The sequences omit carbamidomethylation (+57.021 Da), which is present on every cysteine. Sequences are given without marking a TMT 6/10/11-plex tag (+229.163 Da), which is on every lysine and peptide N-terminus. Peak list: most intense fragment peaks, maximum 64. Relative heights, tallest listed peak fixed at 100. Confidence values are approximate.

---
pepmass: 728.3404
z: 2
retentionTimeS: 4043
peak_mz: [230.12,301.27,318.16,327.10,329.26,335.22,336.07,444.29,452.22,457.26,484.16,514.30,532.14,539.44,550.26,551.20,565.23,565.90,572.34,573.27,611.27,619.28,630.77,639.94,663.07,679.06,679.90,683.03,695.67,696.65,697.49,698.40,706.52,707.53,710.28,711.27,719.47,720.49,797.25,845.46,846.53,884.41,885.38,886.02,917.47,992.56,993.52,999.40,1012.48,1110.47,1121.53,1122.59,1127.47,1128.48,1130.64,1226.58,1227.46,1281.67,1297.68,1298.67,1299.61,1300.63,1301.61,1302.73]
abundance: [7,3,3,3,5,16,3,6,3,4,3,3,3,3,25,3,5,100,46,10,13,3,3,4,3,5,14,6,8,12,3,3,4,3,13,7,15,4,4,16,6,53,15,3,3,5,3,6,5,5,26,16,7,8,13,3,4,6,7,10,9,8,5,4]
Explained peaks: y2 +CR at 335.22; y4 +FE at 611.27; y6 +GE at 797.25; y7 +S at 884.41; y8 +D at 999.40; y9 +Q at 1127.47; b1 +V at 329.26; b2 +Q at 457.26; b3 +D at 572.34; b6 +SGE at 845.46; b7 +F at 992.56; b8 +E at 1121.53; b9 +C at 1281.67; y2-17 at 318.16; y9-17 at 1110.47; b5-18 at 698.40; a1 at 301.27; p-18^2 at 719.47; b3 isotope at 573.27; b6 isotope at 846.53; y7 isotope at 885.38; b7 isotope at 993.52; b8 isotope at 1122.59
Peptide candidates: {"VQDSGEFECR": "99%"}
Modifications: only the fixed ones; Molecular formula: C57[13C]4H95N16[15N]O22S; Monoisotopic mass: 1454.6663 Da; Error: -0.0 ppm; Intensity explained: 46%; Bonds covered: 8 of 9; Neutral mass: 1454.666 Da; Residues whose order the peaks leave open: G5-E6

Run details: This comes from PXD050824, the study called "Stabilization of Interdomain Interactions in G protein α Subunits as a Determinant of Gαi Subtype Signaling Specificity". The material is from Homo sapiens. Proximity-labeling proteomics compared the interaction partners of the closely related G protein subunits Gαi1 and Gαi2 to explain why Gαi1 engages targets such as PDZ-RhoGEF more strongly. Labeled proteins were digested on bead, multiplexed with TMT 11-plex and fractionated, so each run mixes all conditions. Protein cleavage by trypsin. Instrument: Orbitrap Fusion (fragmentation by CID). Low-resolution MS/MS; allow 0.5 m/z on fragment masses.